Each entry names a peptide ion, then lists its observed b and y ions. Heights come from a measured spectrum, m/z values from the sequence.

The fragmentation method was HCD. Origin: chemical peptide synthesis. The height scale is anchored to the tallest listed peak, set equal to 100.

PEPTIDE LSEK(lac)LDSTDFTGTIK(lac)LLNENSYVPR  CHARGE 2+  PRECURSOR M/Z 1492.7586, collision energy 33
175.1190, Intensität 41 y1
201.1234, Intensität 8 b2
272.1717, Intensität 100 y2
330.1660, Intensität 37 b3
371.2401, Intensität 19 y3
530.2820, Intensität 41 b4
534.3035, Intensität 13 y4
621.3355, Intensität 12 y5
643.3661, Intensität 14 b5
735.3784, Intensität 36 y6
758.3931, Intensität 9 b6
845.4251, Intensität 8 b7
864.4210, Intensität 18 y7
978.4639, Intensität 57 y8
1061.4998, Intensität 13 b9
1091.5480, Intensität 69 y9
1204.6321, Intensität 53 y10
1404.7482, Intensität 75 y11
1517.8323, Intensität 17 y12
1675.9014, Intensität 37 y14
1776.9491, Intensität 18 y15
1924.0175, Intensität 13 y16

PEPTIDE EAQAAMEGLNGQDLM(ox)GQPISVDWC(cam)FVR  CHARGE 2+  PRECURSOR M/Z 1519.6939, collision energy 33
175.1190, Intensität 100 y1
201.0870, Intensität 19 b2
274.1874, Intensität 32 y2
329.1456, Intensität 42 b3
400.1827, Intensität 35 b4
421.2558, Intensität 51 y3
471.2198, Intensität 59 b5
602.2603, Intensität 29 b6
731.3029, Intensität 14 b7
788.3243, Intensität 16 b8
901.4084, Intensität 17 b9
1463.7100, Intensität 16 y12

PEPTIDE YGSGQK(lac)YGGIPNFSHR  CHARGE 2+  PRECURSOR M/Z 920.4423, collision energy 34
175.1190, Intensität 86 y1
312.1779, Intensität 17 y2
399.2099, Intensität 15 y3
493.2041, Intensität 18 b5
757.3740, Intensität 100 y6
984.5010, Intensität 69 y9
1147.5643, Intensität 62 y10
1347.6804, Intensität 36 y11